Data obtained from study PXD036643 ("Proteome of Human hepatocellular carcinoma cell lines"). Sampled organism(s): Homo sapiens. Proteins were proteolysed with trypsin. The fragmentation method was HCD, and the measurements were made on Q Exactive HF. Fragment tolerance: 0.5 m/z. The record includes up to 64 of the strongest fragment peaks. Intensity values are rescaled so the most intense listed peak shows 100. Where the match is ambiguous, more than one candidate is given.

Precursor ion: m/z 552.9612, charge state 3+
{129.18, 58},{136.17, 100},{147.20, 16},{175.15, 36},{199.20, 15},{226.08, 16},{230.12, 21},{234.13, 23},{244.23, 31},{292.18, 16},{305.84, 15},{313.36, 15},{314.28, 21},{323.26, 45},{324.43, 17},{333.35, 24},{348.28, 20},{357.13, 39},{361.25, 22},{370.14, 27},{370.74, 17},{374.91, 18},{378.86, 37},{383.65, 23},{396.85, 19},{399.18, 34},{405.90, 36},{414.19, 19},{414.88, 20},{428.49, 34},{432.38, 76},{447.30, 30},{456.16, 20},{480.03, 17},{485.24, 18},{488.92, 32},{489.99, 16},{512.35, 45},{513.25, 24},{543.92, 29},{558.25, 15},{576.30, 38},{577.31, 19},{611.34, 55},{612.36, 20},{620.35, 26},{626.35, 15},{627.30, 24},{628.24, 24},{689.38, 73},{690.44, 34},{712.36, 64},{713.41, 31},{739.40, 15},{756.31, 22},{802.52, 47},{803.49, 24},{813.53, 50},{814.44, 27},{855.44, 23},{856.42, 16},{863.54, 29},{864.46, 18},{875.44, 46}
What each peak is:
147.20: y1
234.13: y2
333.35: y3
447.30: y4
576.30: y5
689.38: y6
802.52: y7
230.12: b2
378.86: b6 2+
855.44: b7
428.49: b7 2+
485.24: b8 2+
712.36: b12 2+
129.18: y1-H2O
558.25: y5-H2O
739.40: b6-NH3
577.31: y5 isotope
690.44: y6 isotope
803.49: y7 isotope
856.42: b7 isotope
Assignment: KTHTC[Carbamidomethyl]QVIIENVSK
Probability: 99%
PTMs: carbamidomethylation on C5 | Chemical formula: C70H121N21O23S | Calculated mass: 1655.8665 Da | Precursor mass error: -2.8 ppm | Explained intensity: 33% | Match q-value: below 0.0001